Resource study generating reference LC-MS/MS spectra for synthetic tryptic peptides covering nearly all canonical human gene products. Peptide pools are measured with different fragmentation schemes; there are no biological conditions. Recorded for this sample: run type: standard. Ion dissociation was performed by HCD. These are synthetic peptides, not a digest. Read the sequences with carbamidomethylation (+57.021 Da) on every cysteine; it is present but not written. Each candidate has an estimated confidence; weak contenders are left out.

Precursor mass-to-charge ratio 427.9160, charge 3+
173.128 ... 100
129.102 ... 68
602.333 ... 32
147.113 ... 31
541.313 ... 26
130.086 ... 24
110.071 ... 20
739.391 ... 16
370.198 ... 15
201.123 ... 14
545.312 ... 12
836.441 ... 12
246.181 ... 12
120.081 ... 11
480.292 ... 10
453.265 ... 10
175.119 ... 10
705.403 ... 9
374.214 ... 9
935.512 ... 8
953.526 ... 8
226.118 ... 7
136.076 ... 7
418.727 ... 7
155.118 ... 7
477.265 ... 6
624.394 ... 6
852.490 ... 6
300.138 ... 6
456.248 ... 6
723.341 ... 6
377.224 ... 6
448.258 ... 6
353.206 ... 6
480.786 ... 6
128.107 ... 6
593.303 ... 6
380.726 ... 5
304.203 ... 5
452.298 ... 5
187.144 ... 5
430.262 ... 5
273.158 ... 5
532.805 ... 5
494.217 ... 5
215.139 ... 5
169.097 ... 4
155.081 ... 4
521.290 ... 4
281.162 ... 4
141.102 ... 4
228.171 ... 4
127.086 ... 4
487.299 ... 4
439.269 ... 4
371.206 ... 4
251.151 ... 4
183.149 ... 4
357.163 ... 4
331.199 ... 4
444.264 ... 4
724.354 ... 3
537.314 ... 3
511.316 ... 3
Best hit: TVKTLHGPAMVK
Confidence in the match: secure, 99%
Not ruled out: none
Theoretical neutral mass: 1280.7275 Da
Error: -1.0 ppm
Explained intensity: 73%
Assignments:
- 173.128: a2
- 129.102: y1-H2O
- 602.333: y6
- 147.113: y1
- 541.313: y10^2+
- 130.086: y1-NH3
- 110.071: imm H
- 739.391: y7
- 370.198: y7^2+
- 201.123: b2
- 545.312: y5
- 246.181: y2
- 480.292: internal KTLH
- 453.265: b9^2+
- 935.512: y9-H2O
- 953.526: y9
- 226.118: internal GPA
- 477.265: y9^2+
- 300.138: internal PAM
- 377.224: y3
- 448.258: y4
- 187.144: internal TL-CO
- 430.262: b4
- 273.158: y5^2+
- 532.805: y10-NH3^2+
- 215.139: internal TL
- 169.097: internal PA
- 155.081: internal GP
- 141.102: internal PA-CO
- 228.171: y2-H2O
- 127.086: internal GP-CO
- 251.151: internal LH
- 444.264: b9-H2O^2+